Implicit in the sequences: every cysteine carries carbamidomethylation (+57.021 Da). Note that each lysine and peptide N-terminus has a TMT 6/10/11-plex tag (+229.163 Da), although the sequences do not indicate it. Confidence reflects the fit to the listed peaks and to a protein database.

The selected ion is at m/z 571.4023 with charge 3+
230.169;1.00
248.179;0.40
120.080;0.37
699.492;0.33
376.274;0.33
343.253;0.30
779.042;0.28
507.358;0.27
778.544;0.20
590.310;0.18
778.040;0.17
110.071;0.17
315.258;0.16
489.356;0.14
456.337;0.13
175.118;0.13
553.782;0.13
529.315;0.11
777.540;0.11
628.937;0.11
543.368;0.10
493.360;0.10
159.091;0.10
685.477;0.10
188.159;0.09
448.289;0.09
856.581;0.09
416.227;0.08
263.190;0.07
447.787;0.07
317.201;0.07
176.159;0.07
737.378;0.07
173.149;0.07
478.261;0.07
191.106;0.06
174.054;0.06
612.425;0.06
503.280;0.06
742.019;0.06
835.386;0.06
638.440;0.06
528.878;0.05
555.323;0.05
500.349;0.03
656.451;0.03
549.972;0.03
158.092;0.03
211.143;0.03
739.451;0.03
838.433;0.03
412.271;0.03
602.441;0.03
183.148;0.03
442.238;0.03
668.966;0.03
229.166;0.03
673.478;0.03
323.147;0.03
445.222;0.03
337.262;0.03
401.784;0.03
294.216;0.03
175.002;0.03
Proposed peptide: IISLKPIIK
How sure: 99%
Also possible: none
Mods: only the fixed ones
Elemental formula: C74[13C]12H153N14[15N]3O17
Monoisotopic mass: 1711.1944 Da
Cleavages seen: 8 of 8
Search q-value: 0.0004
Order not fixed by the main ion series: none
Identified fragments: {"y1": 376.274, "y2": 489.356, "y3": 602.441, "y4": 699.492, "y5++": 528.878, "y7++": 628.937, "y8++": 685.477, "b1": 343.253, "b2": 456.337, "b3": 543.368, "b4": 656.451, "b5++": 507.358, "b7++": 612.425, "b8++": 668.966, "b4-H2O": 638.440, "a1": 315.258, "intact tag": 230.169}

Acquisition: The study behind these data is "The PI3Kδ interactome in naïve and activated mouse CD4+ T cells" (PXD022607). Species: Mus musculus. Experimental condition: material: CD4+ T cell blasts; extract: streptavidin affinity purification; mixed: p110δ-AviTag vs control pull-down, unstimulated vs TCR-stimulated. Proteolysis was carried out with trypsin. Instrument: Q Exactive Plus, HCD.